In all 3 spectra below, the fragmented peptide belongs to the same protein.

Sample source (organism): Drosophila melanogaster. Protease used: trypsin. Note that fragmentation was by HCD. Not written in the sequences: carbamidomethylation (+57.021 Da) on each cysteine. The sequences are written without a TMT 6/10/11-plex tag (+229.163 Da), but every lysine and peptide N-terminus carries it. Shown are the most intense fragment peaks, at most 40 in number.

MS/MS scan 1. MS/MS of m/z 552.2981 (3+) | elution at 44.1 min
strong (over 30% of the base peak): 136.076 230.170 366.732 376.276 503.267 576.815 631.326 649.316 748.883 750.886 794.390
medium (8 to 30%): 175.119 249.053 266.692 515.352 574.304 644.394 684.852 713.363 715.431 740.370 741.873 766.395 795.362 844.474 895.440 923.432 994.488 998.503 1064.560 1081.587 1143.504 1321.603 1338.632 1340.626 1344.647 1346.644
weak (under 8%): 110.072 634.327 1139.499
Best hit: GTDAGYEAERK (99%)
Interpreted peaks:
m/z 136.08: imm(Y)
m/z 230.17: tag ion
m/z 266.69: y2^2+
m/z 366.73: y4^2+
m/z 376.28: y1
m/z 503.27: b3
m/z 515.35: y2-NH3
m/z 574.30: b4
m/z 576.82: y8^2+
m/z 631.33: b5
m/z 634.33: y9^2+
m/z 644.39: y3-NH3
m/z 684.85: y10^2+
m/z 715.43: y4-NH3
m/z 766.40: a6
m/z 794.39: b6
m/z 844.47: y5-NH3
m/z 895.44: a7
m/z 923.43: b7
m/z 1064.56: y7-NH3
m/z 1081.59: y7

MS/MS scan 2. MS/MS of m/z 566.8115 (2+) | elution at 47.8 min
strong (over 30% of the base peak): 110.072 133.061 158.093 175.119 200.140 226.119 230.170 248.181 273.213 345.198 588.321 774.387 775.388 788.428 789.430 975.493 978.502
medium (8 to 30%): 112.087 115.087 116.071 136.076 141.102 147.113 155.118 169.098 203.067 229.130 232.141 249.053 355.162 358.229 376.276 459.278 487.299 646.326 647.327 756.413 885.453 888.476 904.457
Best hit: DATEAGLAR (98%)
Interpreted peaks:
m/z 112.09: imm(R-NH3)
m/z 158.09: y1-NH3
m/z 175.12: y1
m/z 229.13: y2-NH3
m/z 230.17: tag ion
m/z 345.20: b1
m/z 487.30: y5
m/z 646.33: b4
m/z 774.39: b6
m/z 788.43: y8

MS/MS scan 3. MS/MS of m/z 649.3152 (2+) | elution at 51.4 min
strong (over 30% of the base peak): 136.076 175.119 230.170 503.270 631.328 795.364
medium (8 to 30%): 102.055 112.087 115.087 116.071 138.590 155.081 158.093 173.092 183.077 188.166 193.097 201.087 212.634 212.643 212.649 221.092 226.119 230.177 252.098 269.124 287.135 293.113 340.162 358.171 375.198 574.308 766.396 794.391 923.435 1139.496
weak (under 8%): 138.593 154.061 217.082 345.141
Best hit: GTDAGYEAER (99%)
Interpreted peaks:
m/z 102.06: imm(E)
m/z 112.09: imm(R-NH3)
m/z 136.08: imm(Y)
m/z 158.09: y1-NH3
m/z 173.09: int(EA-CO)
m/z 175.12: y1
m/z 183.08: int(EA-H2O)
m/z 193.10: int(GY-CO)
m/z 201.09: int(EA)
m/z 217.08: int(TD)
m/z 221.09: int(GY)
m/z 230.17: tag ion
m/z 287.14: y2-NH3
m/z 293.11: int(YE)
m/z 345.14: int(TDAG)
m/z 358.17: y3-NH3
m/z 375.20: y3
m/z 503.27: b3
m/z 574.31: b4
m/z 631.33: b5
m/z 766.40: a6
m/z 794.39: b6
m/z 795.36: y7
m/z 923.44: b7

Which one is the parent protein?
Trifunctional enzyme subunit alpha, mitochondrial (Mtpalpha, Q9V397).

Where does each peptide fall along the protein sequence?
GTDAGYEAER (327-336), GTDAGYEAERK (327-337), DATEAGLAR (403-411).

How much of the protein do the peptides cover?
Sequence coverage: 20/783 residues, 3%.